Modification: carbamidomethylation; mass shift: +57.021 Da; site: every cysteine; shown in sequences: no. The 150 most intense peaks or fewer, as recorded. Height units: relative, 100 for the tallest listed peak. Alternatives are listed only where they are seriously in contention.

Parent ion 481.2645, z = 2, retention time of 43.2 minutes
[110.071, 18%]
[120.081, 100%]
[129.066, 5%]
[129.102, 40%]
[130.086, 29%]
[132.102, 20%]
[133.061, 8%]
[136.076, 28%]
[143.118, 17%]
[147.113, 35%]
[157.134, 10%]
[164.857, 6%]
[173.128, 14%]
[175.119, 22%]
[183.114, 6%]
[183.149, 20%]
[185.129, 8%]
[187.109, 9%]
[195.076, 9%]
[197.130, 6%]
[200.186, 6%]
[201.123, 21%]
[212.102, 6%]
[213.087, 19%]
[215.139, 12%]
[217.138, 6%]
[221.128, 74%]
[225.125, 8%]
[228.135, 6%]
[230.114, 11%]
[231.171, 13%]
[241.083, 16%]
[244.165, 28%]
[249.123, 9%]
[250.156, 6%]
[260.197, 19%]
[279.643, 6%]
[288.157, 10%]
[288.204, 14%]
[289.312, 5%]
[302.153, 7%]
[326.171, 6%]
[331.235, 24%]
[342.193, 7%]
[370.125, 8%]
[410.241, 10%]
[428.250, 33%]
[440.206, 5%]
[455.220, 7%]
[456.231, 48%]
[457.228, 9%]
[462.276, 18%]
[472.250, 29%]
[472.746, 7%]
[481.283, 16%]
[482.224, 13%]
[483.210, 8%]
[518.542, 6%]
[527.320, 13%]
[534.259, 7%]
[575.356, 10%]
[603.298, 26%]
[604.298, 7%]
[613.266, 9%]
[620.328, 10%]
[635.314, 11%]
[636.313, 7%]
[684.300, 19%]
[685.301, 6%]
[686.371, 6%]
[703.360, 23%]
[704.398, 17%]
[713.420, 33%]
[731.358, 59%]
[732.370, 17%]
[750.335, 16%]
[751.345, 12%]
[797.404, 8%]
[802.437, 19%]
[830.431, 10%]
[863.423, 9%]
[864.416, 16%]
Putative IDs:
#1 RGQNFQVL: 95%
Mods: none
Error: +0.3 ppm
Share of listed intensity explained: 25%
Cleavages seen: 5 of 7
Precursor neutral mass: 960.514 Da
Order not fixed by the main ion series: R1-Q3
Peak annotations: 132.102 is y1, 231.171 is y2, 342.193 is b3, 456.231 is b4, 603.298 is b5, 302.153 is b5++, 731.358 is b6, 830.431 is b7, 703.360 is a6, 802.437 is a7, 120.081 is F immonium, 604.298 is b5 iso1

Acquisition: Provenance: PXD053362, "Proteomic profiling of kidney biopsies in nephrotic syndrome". The material is from Homo sapiens. Sample details: material: laser-microdissected kidney biopsy tissue (FFPE); clinical group: idiopathic nephrotic syndrome. Digestion was done with trypsin. Data were collected with HCD fragmentation on Orbitrap Exploris 480.